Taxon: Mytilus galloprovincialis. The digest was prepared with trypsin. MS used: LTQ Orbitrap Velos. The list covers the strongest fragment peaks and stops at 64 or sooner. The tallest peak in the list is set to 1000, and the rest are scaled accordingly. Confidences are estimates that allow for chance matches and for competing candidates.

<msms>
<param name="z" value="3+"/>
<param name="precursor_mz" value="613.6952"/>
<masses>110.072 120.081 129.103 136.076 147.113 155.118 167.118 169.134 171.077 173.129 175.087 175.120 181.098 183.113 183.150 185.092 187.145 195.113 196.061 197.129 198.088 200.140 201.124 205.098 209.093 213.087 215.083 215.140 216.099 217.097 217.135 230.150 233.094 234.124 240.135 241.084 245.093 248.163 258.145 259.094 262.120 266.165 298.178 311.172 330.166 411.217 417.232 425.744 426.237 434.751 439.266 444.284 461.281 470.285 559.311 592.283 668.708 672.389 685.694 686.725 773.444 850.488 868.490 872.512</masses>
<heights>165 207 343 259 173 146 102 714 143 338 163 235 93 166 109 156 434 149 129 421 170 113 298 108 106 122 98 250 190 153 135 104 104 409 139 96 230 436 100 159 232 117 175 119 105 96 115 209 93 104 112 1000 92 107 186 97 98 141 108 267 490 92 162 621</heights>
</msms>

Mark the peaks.
y(1) +K (147.113), y(2) +T (248.163), y(4) +PV (444.284), y(5) +D (559.311), y(6) +I (672.389), y(7) +T (773.444), y(8) +V (872.512), b(2) +KA (200.140), b(8) (868.490), b(8) 2+ (434.751), y(1)-H2O (129.103), y(2)-H2O (230.150), b(2)-NH3 (183.113), b(4)-H2O (439.266), b(8)-H2O (850.488), b(8)-H2O 2+ (425.744), b(8)-NH3 2+ (426.237), int(PVT) (298.178), int(PVN) (311.172), int(TID) (330.166)

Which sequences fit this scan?
* KAKEPVNTVVTIDPVTK (firm, 99%)

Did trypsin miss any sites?
Yes: after K1 and K3 (2 in all).